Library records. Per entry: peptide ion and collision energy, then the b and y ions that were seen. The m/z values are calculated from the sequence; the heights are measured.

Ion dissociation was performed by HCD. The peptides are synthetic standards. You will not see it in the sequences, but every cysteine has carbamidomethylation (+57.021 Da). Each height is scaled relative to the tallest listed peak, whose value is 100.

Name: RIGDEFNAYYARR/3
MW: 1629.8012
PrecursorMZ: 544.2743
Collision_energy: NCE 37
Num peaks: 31
175.119 80 y1
201.632 2 y3^2
270.192 4 b2
283.164 8 y4^2
286.145 4 b5^2
327.214 4 b3
364.696 15 y5^2
400.214 12 y6^2
402.257 9 y3
416.701 5 b7^2
442.241 74 b4
452.220 7 b8^2
457.236 9 y7^2
530.770 21 y8^2
565.320 19 y4
571.283 100 b5
595.291 42 y9^2
652.805 4 y10^2
681.315 30 y11^2
718.352 49 b6
728.384 12 y5
728.852 12 b12^2
737.857 52 y12^2
799.421 8 y6
832.395 40 b7
903.432 23 b8
913.464 6 y7
1066.495 6 b9
1229.559 4 b10
1300.596 3 b11
1361.623 2 y11

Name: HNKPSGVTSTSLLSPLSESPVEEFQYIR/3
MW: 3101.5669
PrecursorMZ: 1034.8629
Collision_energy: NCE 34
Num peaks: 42
175.119 20 y1
252.109 27 b2
288.203 7 y2
380.204 12 b3
411.217 3 b8^2
428.222 3 y6^2
451.266 12 y3
454.733 6 b9^2
505.257 4 b10^2
548.773 15 b11^2
564.289 4 b5
579.325 12 y4
590.803 8 y9^2
605.315 14 b12^2
621.310 3 b6
634.320 5 y10^2
661.857 9 b13^2
705.373 12 b14^2
720.379 13 b7
726.393 29 y5
753.899 5 b15^2
810.441 4 b16^2
821.426 8 b8
847.425 8 y14^2
855.436 26 y6
908.458 8 b9
984.479 30 y7
1009.506 5 b10
1010.521 3 b20^2
1083.547 11 y8
1096.538 8 b11
1180.600 100 y9
1209.622 13 b12
1267.632 53 y10
1322.706 17 b13
1396.674 21 y11
1409.738 21 b14
1483.706 40 y12
1596.790 9 y13
1693.843 46 y14
1780.875 18 y15
1893.959 4 y16

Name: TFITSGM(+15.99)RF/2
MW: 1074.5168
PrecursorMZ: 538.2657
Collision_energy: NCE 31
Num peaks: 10
166.086 7 y1
249.123 96 b2
362.207 9 b3
463.255 6 b4
526.244 14 y4
550.287 7 b5
613.276 43 y5
714.324 100 y6
827.408 70 y7
974.476 3 y8

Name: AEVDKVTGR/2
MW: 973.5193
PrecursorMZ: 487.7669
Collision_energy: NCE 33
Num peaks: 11
175.119 60 y1
201.087 100 b2
280.679 35 y5^2
333.188 53 y3
338.193 31 y6^2
387.727 46 y7^2
432.257 66 y4
452.248 30 y8^2
560.352 95 y5
675.378 95 y6
774.447 45 y7

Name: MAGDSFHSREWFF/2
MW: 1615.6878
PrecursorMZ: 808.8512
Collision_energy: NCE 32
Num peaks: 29
166.086 15 y1
203.085 38 b2
260.106 6 b3
313.155 41 y2
375.133 24 b4
462.165 5 b5
495.217 9 b9^2
504.738 24 y7^2
559.738 55 b10^2
578.272 5 y8^2
609.234 4 b6
621.788 19 y9^2
652.777 65 b11^2
707.812 35 y11^2
726.312 50 b12^2
743.331 24 y12^2
746.293 22 b7
784.378 18 y5
833.325 5 b8
871.410 92 y6
989.426 6 b9
1008.469 100 y7
1118.468 28 b10
1155.537 31 y8
1242.569 33 y9
1304.548 21 b11
1357.596 11 y10
1414.617 28 y11
1485.655 12 y12

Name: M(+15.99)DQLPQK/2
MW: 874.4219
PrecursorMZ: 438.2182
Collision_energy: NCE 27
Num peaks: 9
147.113 36 y1
263.070 18 b2
275.171 10 y2
372.224 100 y3
391.128 43 b3
485.308 26 y4
504.212 28 b4
613.367 18 y5
728.394 24 y6

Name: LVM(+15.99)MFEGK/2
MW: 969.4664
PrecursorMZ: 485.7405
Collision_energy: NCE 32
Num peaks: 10
147.113 40 y1
204.134 33 y2
213.160 63 b2
333.177 16 y3
360.195 4 b3
379.664 10 y6^2
480.245 42 y4
611.286 16 y5
758.321 100 y6
857.390 20 y7

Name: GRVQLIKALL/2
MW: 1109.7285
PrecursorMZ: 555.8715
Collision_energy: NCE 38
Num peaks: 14
132.102 6 y1
214.130 5 b2
245.186 17 y2
277.674 2 b5^2
398.264 2 b7^2
433.782 64 b8^2
441.257 22 b4
444.318 5 y4
490.324 10 b9^2
554.341 66 b5
667.425 100 b6
795.520 54 b7
866.557 20 b8
979.641 2 b9

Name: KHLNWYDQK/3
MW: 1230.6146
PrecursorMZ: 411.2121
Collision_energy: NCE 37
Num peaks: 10
147.113 100 y1
266.161 46 b2
275.171 84 y2
340.187 5 b5^2
379.245 37 b3
390.198 84 y3
479.233 4 b7^2
493.288 12 b4
553.262 55 y4
679.367 8 b5

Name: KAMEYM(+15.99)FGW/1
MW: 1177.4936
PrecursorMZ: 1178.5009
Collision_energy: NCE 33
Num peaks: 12
200.139 11 b2
205.097 32 y1
262.119 22 y2
331.180 34 b3
409.187 29 y3
460.222 59 b4
556.222 12 y4
623.286 100 b5
719.286 7 y5
770.321 35 b6
917.390 28 b7
974.411 13 b8

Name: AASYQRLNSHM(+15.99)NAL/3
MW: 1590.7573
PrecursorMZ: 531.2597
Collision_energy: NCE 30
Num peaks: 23
132.102 10 y1
143.081 38 b2
203.139 4 y2
230.114 7 b3
317.182 2 y3
339.172 1 b6^2
393.177 1 b4
458.221 7 y8^2
464.217 5 y4
536.272 4 y9^2
564.781 1 b10^2
600.301 13 y10^2
601.276 5 y5
638.299 5 b11^2
681.833 22 y11^2
688.308 4 y6
695.320 25 b12^2
725.349 100 y12^2
730.839 14 b13^2
760.867 22 y13^2
802.351 2 y7
904.464 1 b8
991.496 1 b9